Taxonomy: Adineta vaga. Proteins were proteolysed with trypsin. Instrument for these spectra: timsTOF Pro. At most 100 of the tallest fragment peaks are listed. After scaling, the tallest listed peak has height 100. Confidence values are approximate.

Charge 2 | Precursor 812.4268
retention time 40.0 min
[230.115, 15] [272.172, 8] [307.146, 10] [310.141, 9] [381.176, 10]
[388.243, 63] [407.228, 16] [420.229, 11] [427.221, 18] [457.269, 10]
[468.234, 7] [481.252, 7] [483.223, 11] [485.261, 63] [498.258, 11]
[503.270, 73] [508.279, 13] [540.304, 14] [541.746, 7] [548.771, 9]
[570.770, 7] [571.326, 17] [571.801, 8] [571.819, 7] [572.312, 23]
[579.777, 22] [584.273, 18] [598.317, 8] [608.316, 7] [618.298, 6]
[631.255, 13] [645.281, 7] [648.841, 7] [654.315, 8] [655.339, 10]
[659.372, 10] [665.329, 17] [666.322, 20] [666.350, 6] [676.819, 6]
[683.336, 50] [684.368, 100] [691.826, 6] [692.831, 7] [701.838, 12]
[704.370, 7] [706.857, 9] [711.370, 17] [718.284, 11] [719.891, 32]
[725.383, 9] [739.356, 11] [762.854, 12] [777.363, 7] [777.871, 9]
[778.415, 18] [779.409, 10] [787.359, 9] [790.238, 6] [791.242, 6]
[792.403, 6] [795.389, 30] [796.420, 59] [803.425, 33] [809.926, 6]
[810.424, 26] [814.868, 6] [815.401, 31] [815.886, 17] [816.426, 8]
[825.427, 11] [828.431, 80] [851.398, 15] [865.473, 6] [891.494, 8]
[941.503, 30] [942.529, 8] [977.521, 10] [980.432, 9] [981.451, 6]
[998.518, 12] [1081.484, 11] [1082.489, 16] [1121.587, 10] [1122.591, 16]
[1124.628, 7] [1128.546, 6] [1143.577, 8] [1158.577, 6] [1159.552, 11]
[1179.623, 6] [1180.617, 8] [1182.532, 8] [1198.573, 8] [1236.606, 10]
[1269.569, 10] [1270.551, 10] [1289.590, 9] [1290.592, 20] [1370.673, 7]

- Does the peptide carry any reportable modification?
  No, none to report.

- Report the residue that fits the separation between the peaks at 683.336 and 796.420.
  Observed 113.084, residue mass 113.084, matched to leucine or isoleucine (L/I).

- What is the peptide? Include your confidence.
  - GQAPETVIPLDDGRR, almost certain, 99%

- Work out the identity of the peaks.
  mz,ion
388.243,y3+
427.221,int(PETV)
483.223,b5+
485.261,y4-H2O+
503.270,y4+
540.304,int(PETVI)
571.326,y10++
584.273,b6+
618.298,y5+
655.339,a7+
665.329,b7-H2O+
666.322,b7-NH3+
683.336,b7+
684.368,y12++
711.370,y13-NH3++
719.891,y13++
725.383,b14++
778.415,b8-H2O+
779.409,b8-NH3+
796.420,b8+
803.425,precursor-H2O++
810.424,y7-H2O+
828.431,y7+
941.503,y8+
1121.587,b11+
1124.628,y10-NH3+
1236.606,b12+